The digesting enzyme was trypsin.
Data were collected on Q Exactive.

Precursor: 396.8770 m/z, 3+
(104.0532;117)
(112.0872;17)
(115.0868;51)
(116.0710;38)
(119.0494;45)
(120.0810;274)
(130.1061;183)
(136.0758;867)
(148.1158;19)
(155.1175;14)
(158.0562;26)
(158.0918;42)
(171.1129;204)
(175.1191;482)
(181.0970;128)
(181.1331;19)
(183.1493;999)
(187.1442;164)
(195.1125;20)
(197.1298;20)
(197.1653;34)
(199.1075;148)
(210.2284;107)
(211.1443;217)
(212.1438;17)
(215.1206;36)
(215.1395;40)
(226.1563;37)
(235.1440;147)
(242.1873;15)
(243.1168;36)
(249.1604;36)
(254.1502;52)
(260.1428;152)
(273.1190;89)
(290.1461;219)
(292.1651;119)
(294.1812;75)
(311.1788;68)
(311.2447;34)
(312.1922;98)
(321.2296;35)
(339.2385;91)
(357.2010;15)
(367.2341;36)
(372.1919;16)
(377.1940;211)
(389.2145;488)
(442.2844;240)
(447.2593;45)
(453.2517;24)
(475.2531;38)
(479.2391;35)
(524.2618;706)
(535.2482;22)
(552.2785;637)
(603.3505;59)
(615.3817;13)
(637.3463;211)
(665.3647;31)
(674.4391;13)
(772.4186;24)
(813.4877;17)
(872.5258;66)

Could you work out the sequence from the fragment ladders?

Taking the precursor at m/z 396.8770 with its charge of 3+, we get a neutral mass of 1187.609 Da.

y ladder, starting at 19.018 for water plus a proton, read from the C-terminus:
y1 175.1191: +156.1013 = R
y2 290.1461: +115.0270 = D
y3 389.2145: +99.0684 = V
y4 552.2785: +163.0640 = Y
y5 665.3647: +113.0862 = L/I
Delta (MH+ - last y): 523.25 = residues not identified by this step

From the N-terminus, the b series, with one proton (1.007) as its origin:
b ion 377.1940: +376.1867 = residues not identified by this step
b ion 524.2618: +147.0678 = F
b ion 637.3463: +113.0845 = L/I

So far the sequence reads [376.1867 Da]FLYVDR, with masses in place of the unread parts. Each L may be isoleucine.

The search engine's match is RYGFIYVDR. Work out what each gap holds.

RYG accounts for the 376.1867 gap (calc. 376.186).
The peptide's calculated mass is 1187.609 Da.

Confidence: very strong, 99%
Peaks accounted for: 136.08 Y immonium | 524.26 b4 | 552.28 y4 | 389.21 y3 | 175.12 y1 | 120.08 F immonium | 290.15 y2 | 377.19 b3 | 637.35 b5 | 273.12 y2-17 | 158.09 y1-17 | 665.36 y5 | 535.25 y4-17 | 195.11 y3^2 | 112.09 R-17 immonium | 372.19 y3-17